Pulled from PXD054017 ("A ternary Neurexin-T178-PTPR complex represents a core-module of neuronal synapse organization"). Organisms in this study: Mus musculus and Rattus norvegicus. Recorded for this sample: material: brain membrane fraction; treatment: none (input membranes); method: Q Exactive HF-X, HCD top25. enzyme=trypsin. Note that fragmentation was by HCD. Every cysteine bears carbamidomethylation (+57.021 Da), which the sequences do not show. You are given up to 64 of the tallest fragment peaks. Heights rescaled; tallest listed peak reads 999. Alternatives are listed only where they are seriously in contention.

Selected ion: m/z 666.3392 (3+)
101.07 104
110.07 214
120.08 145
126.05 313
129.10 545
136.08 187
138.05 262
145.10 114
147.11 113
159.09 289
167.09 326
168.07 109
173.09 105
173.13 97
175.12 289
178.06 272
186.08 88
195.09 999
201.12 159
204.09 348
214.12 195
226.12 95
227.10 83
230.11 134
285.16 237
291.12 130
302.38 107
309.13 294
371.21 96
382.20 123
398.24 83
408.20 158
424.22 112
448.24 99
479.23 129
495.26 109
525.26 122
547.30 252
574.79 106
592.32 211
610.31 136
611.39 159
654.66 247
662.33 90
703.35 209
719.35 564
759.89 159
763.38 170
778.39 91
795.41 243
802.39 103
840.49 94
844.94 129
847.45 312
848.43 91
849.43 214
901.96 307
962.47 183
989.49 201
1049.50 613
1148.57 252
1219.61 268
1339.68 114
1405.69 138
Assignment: GHNVALWAVSDKGDVLCR [99%]
Mods: only the fixed ones
Precursor mass error: +0.4 ppm
Bonds covered: 14 of 17
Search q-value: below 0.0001
From protein: Tectonin beta-propeller repeat-containing protein 1 (Tecpr1, Q80VP0)
Protein positions: 955-972
Measured neutral mass: 1995.996 Da
Order not shown by the fragments: G1-H2, V15-C17
Peak identities: H immonium at 110.07 | W immonium at 159.09 | a2 at 167.09 | y1 at 175.12 | b2 at 195.09 | int. NV at 214.12 | int. NVA at 285.16 | b3-H2O at 291.12 | b3 at 309.13 | int. ALW at 371.21 | int. NVAL at 398.24 | b4 at 408.20 | y7++ at 424.22 | b5 at 479.23 | y9++ at 525.26 | y4 at 547.30 | y10++ at 574.79 | b6 at 592.32 | y11++ at 610.31 | y5 at 662.33 | y12++ at 703.35 | y6 at 719.35 | y13++ at 759.89 | b7 at 778.39 | y14++ at 795.41 | y15++ at 844.94 | y7 at 847.45 | b8 at 849.43 | y16++ at 901.96 | y8 at 962.47 | y9 at 1049.50 | y10 at 1148.57 | y11 at 1219.61 | y12 at 1405.69